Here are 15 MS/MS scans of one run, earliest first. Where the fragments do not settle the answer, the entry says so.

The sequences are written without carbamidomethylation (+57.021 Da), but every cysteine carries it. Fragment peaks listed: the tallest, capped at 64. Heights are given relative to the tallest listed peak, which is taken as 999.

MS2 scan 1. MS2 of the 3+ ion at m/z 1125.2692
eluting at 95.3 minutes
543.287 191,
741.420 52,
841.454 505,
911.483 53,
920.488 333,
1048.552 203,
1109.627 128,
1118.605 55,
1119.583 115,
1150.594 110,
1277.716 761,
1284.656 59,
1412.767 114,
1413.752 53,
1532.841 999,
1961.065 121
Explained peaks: 543.29 y5+, 1109.63 y11+, 1277.72 y13+ +PA, 1532.84 y16+ +PSA, 841.45 b9+, 1284.66 b14+, 1412.77 b15+ +K, 920.49 b20++, 911.48 b20-H2O++, 1118.61 precursor-H2O+++
Possible peptides:
- RPVGSTATAPASTSKPATSAPSAPAPVVATVPAAER via the M+2 peak: 60%
- something else: 40%

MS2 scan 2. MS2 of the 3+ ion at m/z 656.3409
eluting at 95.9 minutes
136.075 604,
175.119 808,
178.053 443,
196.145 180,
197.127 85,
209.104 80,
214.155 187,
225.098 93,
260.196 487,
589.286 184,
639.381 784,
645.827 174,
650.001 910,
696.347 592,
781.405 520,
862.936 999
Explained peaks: 175.12 y1+ +R, 589.29 y10++, 645.83 y11++ +I, 696.35 y12++ +T, 781.41 y14++ +GL, 862.94 y15++ +Y, 214.16 a2+, 650.00 precursor-H2O+++, 136.08 Y immonium
Possible peptides:
- QLYGLTIASERPGHHMR via the M+1 peak: 90%
Protein match: aldehyde dehydrogenase (NAD(+)) (amaB, Q88CC3)

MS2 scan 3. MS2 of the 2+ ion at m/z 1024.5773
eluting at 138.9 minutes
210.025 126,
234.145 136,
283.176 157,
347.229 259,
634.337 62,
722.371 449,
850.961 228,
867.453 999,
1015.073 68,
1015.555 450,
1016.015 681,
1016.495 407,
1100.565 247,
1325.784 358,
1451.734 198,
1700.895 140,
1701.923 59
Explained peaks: 234.15 y2+ +SK, 347.23 y3+ +L, 722.37 y6+ +PYD, 1325.78 b12+, 1700.90 b15+ +PYD, 850.96 b15++, 1701.92 y15-H2O+, 1015.07 precursor-H2O++, 1015.56 precursor-NH3++
Possible peptides:
- ILTGDKVRVELTPYDLSK via the M+1 peak: 60%
- something else: 40%

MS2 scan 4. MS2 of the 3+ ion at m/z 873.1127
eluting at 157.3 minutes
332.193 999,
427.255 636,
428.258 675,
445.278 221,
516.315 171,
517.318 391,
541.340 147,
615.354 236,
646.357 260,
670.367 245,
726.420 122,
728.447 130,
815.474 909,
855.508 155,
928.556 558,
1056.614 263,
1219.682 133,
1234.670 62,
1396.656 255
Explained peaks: 615.35 y5+, 728.45 y6+ +I, 815.47 y7+ +S, 928.56 y8+ +L, 1056.61 y9+ +Q, 1219.68 y10+ +Y, 428.26 b4+, 670.37 b6+ +QN, 1396.66 b13+
Possible peptides:
- SRLAQNPQDDEAAYQLSIQQLAR via the M+2 peak: 90%
Protein match: Thioredoxin (trx, Q88QI2)

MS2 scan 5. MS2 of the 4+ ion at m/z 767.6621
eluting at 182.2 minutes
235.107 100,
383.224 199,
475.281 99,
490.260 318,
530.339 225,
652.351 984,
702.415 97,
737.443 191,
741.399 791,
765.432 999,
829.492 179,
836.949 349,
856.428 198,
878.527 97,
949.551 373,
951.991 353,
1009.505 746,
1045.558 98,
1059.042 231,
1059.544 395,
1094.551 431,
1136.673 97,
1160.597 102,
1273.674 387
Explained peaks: 530.34 y4+, 829.49 y7+ +AID, 1045.56 y9+ +TD, 1160.60 y10+ +D, 1273.67 y11+ +L, 836.95 y15++, 951.99 y17++ +TE, 1009.51 y18++ +D, 1059.04 y19++ +V, 1094.55 y20++ +A, 652.35 b7+, 765.43 b8+ +I, 383.22 b8++, 878.53 b9+ +L, 949.55 b10+ +A, 475.28 b10++, 737.44 a8+, 1059.54 y19++ isotope
Possible peptides:
- GRVGPGQILAVDTETGQILDTDAIDNRLK via the M+2 peak: 90%
Protein match: Glutamate synthase [NADPH] large chain (gltB, Q88CV4)

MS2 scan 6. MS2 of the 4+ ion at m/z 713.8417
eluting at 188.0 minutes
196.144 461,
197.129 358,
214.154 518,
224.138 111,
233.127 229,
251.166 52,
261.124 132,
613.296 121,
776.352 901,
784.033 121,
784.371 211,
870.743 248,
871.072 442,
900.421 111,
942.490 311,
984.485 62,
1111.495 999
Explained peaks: 251.17 y4++, 613.30 y9++, 776.35 y12++ +PND, 1111.50 y18++, 784.03 y19+++ +K, 870.74 y21+++ +PY, 224.14 b2-H2O+, 214.15 a2+, 233.13 internal PY-CO, 261.12 internal PY, 784.37 y19+++ isotope, 871.07 y21+++ isotope
Possible peptides:
- QLPYKPGCGWLPNDWMYEDGLRR via the M+1 peak: 90%
Protein match: Transcriptional regulator, GntR family (PP_2542, Q88JV5)

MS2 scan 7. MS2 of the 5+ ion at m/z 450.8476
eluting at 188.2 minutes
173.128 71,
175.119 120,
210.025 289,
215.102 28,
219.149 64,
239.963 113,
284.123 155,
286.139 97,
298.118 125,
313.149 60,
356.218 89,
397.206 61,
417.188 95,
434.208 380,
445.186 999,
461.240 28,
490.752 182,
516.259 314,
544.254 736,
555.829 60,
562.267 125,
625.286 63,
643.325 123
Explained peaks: 555.83 y9++, 417.19 b3+ +ERM, 625.29 b5+ +AH, 313.15 b5++, 434.21 b7++ +IE, 490.75 b8++ +L
Possible peptides:
- ERMAHIELASPVAHIWFLK via the M+2 peak: 75%
- something else: 25%

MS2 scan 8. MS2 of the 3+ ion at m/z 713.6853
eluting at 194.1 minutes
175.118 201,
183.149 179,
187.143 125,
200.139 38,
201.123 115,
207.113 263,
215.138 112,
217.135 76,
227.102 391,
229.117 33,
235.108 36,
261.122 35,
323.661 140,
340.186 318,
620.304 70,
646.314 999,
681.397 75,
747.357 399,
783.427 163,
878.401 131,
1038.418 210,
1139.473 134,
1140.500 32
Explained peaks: 175.12 y1+ +R, 646.31 y6+, 323.66 y6++, 747.36 y7+ +T, 878.40 y8+ +M, 1038.42 y9+ +C, 1139.47 y10+ +T, 235.11 b2+ +AY, 207.11 a2+, 187.14 internal IT-CO, 215.14 internal IT, 227.10 internal PE, 261.12 internal YP, 340.19 internal PEL
Possible peptides:
- AYPELPITLTCMTPTGSER via the M+2 peak: 90%
Protein match: 3-deoxy-D-manno-octulosonic acid transferase (waaA, Q88D99)

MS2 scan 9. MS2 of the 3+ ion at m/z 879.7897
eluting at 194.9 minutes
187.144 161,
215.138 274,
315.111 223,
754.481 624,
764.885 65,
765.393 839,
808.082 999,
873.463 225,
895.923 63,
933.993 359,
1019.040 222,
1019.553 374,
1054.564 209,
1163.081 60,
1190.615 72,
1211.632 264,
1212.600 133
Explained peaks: 754.48 y7+, 933.99 y17++, 1019.04 y19++ +GI, 1054.56 y20++ +A, 1163.08 y22++ +GC, 808.08 y23+++ +P, 215.14 b2+ +IT, 187.14 a2+, 873.46 precursor-H2O+++, 315.11 internal PGC
Possible peptides:
- ITPGCAGIWSDAHAQAFVPVVQAIK via the M+1 peak: 90%
Protein match: XenA (xenA, Q88NF7)

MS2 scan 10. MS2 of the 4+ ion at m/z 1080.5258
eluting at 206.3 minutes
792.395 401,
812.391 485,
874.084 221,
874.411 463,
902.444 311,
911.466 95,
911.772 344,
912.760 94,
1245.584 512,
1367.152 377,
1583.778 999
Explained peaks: 812.39 y6+, 911.47 y7+ +V, 1245.58 y10+ +GNY, 1583.78 y13+ +PLQ, 792.40 y13++, 874.08 b23+++, 1367.15 b24++ +L, 911.77 b24+++, 874.41 b23+++ isotope
Possible peptides:
- FCDTTFKETGVKPQIIVCDHADGLPLQGNYVFEDFVR via the M+3 peak: 60%
- something else: 40%

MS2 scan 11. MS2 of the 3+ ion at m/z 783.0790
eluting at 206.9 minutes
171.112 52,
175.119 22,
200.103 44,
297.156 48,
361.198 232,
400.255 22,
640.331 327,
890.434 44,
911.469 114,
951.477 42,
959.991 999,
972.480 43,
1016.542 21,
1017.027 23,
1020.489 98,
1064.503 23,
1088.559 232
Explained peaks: 175.12 y1+ +R, 911.47 y15++, 959.99 y16++ +P, 1016.54 y17++ +L, 1088.56 y19++ +GS, 171.11 b2+ +VA, 951.48 y16-NH3++, 297.16 b4-H2O+
Possible peptides:
- VAGSLPPLFGSYRPDLFQPER via the M+1 peak: 90%
Protein match: Homocysteine S-methyltransferase family protein (PP_0658, Q88Q40)

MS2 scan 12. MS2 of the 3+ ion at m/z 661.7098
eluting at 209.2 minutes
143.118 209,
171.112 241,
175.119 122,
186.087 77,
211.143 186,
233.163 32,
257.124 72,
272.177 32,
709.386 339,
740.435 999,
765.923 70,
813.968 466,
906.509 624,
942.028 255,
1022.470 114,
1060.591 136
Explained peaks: 175.12 y1+ +R, 740.44 y13++, 813.97 y14++ +F, 906.51 y16++ +GQ, 942.03 y17++ +A, 171.11 b2+ +VA, 143.12 a2+, 186.09 internal GQ, 257.12 internal AGQ
Possible peptides:
- VAGQFPALLLLGRDENLR via the M+1 peak: 90%
Protein match: VirK domain protein (PP_3138, Q88I63)

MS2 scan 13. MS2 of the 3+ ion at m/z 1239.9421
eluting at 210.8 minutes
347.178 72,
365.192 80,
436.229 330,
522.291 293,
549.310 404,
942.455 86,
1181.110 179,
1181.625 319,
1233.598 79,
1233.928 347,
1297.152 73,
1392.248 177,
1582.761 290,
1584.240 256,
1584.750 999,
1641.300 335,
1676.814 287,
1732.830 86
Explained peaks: 522.29 y4+, 1584.24 y29++, 1732.83 y32++ +LAL, 365.19 b3+ +HNL, 436.23 b4+ +A, 549.31 b5+ +L, 347.18 b3-H2O+, 1233.60 precursor-NH3+++, 1233.93 precursor-NH3+++ isotope, 1584.75 y29++ isotope
Possible peptides:
- HNLALGGSVENAIVVDEDGVLNEDGLRYEDEFVK via the M+2 peak: 50%
- HNLALGGSVENAIVVDEDGVLN[Deamidated]EDGLRYEDEFVK via the M+1 peak: 10%
- something else: 40%

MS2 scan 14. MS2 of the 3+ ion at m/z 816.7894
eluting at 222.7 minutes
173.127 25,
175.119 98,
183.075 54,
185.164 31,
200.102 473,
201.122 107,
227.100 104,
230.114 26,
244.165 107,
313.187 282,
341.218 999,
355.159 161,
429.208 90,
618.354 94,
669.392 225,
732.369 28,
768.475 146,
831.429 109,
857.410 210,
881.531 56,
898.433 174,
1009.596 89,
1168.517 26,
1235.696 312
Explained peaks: 244.17 y2+ +PK, 341.22 y3+ +P, 669.39 y6+ +SLQ, 1009.60 y9+ +QLV, 1235.70 y11+ +PE, 618.35 y11++, 200.10 b2+ +AQ, 313.19 b3+ +L, 183.08 b2-NH3+, 173.13 internal LS-CO, 201.12 internal LS, 227.10 internal PE, 355.16 internal PEQ, 429.21 internal SNLN
Possible peptides:
- AQLLSASLSNLNPEQLVSLQPPK via the M+1 peak: 90%
Protein match: Membrane-bound lytic murein transglycosylase D (mltD, Q88FF2)

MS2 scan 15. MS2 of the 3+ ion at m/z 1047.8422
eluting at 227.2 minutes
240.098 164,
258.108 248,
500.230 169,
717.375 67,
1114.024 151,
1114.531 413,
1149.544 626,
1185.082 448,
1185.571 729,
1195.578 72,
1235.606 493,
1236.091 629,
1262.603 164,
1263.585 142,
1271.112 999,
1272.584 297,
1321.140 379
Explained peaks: 1195.58 y12+, 1114.02 y22++, 1149.54 y23++ +A, 1185.08 y24++ +A, 1235.61 y25++ +T, 1271.11 y26++ +A, 500.23 b4+, 1262.60 y26-NH3++, 240.10 internal EQ-H2O, 258.11 internal EQ, 1114.53 y22++ isotope
Possible peptides:
- EIEQVATAANEMSATALDVAHNASQAAQAAR via the M+2 peak: 60%
- something else: 40%

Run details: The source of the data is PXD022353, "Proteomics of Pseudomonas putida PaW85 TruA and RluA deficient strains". The sample under study is from Pseudomonas putida KT2440. Protease used: trypsin. Recorded on LTQ Orbitrap XL.